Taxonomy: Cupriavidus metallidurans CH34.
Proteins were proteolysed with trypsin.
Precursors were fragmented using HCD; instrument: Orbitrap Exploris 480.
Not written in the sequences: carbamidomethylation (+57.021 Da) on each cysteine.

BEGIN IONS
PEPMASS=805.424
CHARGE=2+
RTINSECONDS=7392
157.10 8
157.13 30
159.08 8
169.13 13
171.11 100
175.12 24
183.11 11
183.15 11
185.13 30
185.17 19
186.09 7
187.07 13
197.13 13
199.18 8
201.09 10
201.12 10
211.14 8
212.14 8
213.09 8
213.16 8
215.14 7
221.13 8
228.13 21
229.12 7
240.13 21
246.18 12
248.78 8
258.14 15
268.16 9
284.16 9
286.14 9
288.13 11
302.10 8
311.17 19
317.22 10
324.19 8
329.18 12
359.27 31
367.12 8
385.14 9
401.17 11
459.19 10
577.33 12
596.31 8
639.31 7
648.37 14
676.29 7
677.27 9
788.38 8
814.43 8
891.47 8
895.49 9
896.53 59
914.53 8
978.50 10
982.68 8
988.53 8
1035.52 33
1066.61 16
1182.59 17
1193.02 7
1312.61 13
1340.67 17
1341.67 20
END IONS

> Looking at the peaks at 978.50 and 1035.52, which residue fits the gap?
The two peaks differ by 57.02; this matches glycine (G), residue mass 57.02.

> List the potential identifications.
VAVGTFGSGWAW(diox)LVK (0.90)

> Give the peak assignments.
246.18 y2; 359.27 y3; 577.33 y4; 648.37 y5; 891.47 y7; 978.50 y8; 1035.52 y9; 1182.59 y10; 1340.67 y12; 171.11 b2; 228.13 internal-AVG; 240.13 internal-VGT-H2O; 258.14 internal-VGT; 329.18 internal-AVGT; 1341.67 y12 13C

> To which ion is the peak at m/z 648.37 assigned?
You are looking at y5 at m/z 648.37, which corresponds to the last 5 residues (AWLVK), charge 1+.